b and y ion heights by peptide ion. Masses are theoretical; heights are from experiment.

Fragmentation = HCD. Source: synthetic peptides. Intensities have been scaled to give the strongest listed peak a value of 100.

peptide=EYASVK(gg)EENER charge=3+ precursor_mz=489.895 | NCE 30
[175.1190, 16][y(1)] [293.1132, 7][b(2)] [304.1616, 9][y(2)] [418.2045, 39][y(3)] [459.7174, 72][y(6)++] [509.2516, 35][y(7)++] [547.2471, 57][y(4)] [552.7676, 18][y(8)++]
[588.2862, 16][y(9)++] [676.2897, 100][y(5)] [918.4276, 34][y(6)] [1017.4960, 3][y(7)] [1104.5280, 2][y(8)]

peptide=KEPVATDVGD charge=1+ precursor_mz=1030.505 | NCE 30
[258.1448, 19][b(2)] [454.2660, 36][b(4)] [525.3031, 31][b(5)] [577.2464, 12][y(6)] [626.3508, 28][b(6)] [741.3777, 52][b(7)] [773.3676, 100][y(8)] [840.4462, 55][b(8)]
[897.4677, 14][b(9)]

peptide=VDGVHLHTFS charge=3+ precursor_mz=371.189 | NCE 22
[106.0499, 14][y(1)] [215.1026, 7][b(2)] [253.1183, 13][y(2)] [272.1241, 3][b(3)] [354.1660, 2][y(3)] [371.1925, 24][b(4)] [379.7008, 9][b(7)++] [420.7218, 2][y(7)++]
[430.2247, 19][b(8)++] [449.2325, 25][y(8)++] [491.2249, 3][y(4)] [503.7589, 2][b(9)++] [506.7460, 100][y(9)++] [604.3090, 3][y(5)] [741.3679, 6][y(6)] [758.3944, 3][b(7)]
[859.4421, 1][b(8)]

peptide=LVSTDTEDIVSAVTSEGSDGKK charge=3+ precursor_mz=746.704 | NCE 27
[147.1128, 2][y(1)] [213.1598, 22][b(2)] [300.1918, 3][b(3)] [332.2292, 2][y(3)] [454.7196, 1][y(9)++] [583.2884, 2][y(12)++] [591.3097, 4][y(6)] [617.3141, 2][b(6)]
[632.8226, 1][y(13)++] [689.3646, 2][y(14)++] [720.3522, 3][y(7)] [746.8781, 29][y(15)++] [807.3843, 4][y(8)] [811.3994, 4][y(16)++] [861.3836, 3][b(8)] [861.9232, 9][y(17)++]
[908.4319, 9][y(9)] [919.4367, 12][y(18)++] [969.9606, 14][y(19)++] [1007.5004, 5][y(10)] [1013.4766, 100][y(20)++] [1063.0107, 7][y(21)++] [1078.5375, 4][y(11)] [1165.5696, 13][y(12)]
[1264.6379, 7][y(13)] [1377.7220, 2][y(14)]

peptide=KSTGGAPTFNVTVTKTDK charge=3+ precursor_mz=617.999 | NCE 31
[147.1128, 23][y(1)] [216.1343, 8][b(2)] [262.1397, 3][y(2)] [300.1610, 5][b(7)++] [317.1819, 2][b(3)] [346.2029, 4][y(6)++] [350.6848, 3][b(8)++] [363.1874, 17][y(3)]
[396.7267, 16][y(7)++] [424.2191, 2][b(9)++] [431.2249, 3][b(5)] [446.2609, 3][y(8)++] [481.2405, 12][b(10)++] [491.2824, 13][y(4)] [502.2620, 43][b(6)] [530.7747, 8][b(11)++]
[576.8166, 5][y(10)++] [581.2986, 7][b(12)++] [592.3301, 46][y(5)] [599.3148, 5][b(7)] [675.8668, 17][y(12)++] [691.3985, 43][y(6)] [700.3624, 51][b(8)] [711.3854, 2][y(13)++]
[745.4041, 3][b(15)++] [768.4069, 7][y(15)++] [792.4462, 100][y(7)] [818.9307, 4][y(16)++] [847.4308, 29][b(9)] [853.4414, 5][b(17)++] [862.4467, 8][y(17)++] [891.5146, 23][y(8)]
[961.4738, 38][b(10)] [1005.5575, 17][y(9)] [1060.5422, 4][b(11)] [1161.5898, 2][b(12)] [1253.6736, 2][y(11)] [1350.7263, 6][y(12)]

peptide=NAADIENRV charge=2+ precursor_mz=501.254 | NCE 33
[186.0873, 50][b(2)] [257.1244, 14][b(3)] [274.1874, 2][y(2)] [315.6821, 2][y(5)++] [372.1514, 8][b(4)] [388.2303, 27][y(3)] [517.2729, 41][y(4)] [630.3569, 59][y(5)]
[745.3839, 82][y(6)] [816.4210, 100][y(7)] [887.4581, 8][y(8)]

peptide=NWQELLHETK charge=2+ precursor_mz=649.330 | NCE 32
[147.1128, 16][y(1)] [248.1605, 41][y(2)] [301.1295, 50][b(2)] [314.1767, 4][y(5)++] [377.2031, 21][y(3)] [429.1881, 26][b(3)] [499.2693, 6][y(8)++] [514.2620, 69][y(4)]
[558.2307, 17][b(4)] [592.3090, 29][y(9)++] [627.3461, 42][y(5)] [671.3148, 8][b(5)] [740.4301, 46][y(6)] [784.3988, 3][b(6)] [869.4727, 92][y(7)] [921.4577, 7][b(7)]
[997.5313, 100][y(8)] [1050.5004, 10][b(8)] [1151.5480, 4][b(9)] [1183.6106, 3][y(9)]

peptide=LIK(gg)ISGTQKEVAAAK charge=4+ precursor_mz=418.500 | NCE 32
[147.1128, 62][y(1)] [180.6157, 3][y(4)++] [218.1499, 46][y(2)] [227.1754, 30][b(2)] [235.1603, 14][b(3)++] [289.1870, 35][y(3)] [358.7187, 5][y(7)++] [360.2242, 45][y(4)]
[422.7480, 3][y(8)++] [459.2926, 29][y(5)] [469.3133, 33][b(3)] [473.2718, 11][y(9)++] [482.2755, 4][y(13)+++] [501.7826, 32][y(10)++] [545.2986, 100][y(11)++] [588.3351, 49][y(6)]
[601.8406, 38][y(12)++] [606.8510, 4][b(10)++] [716.4301, 39][y(7)] [722.9095, 4][y(13)++] [844.4887, 11][y(8)] [945.5364, 4][y(9)] [1002.5579, 6][y(10)] [1089.5898, 10][y(11)]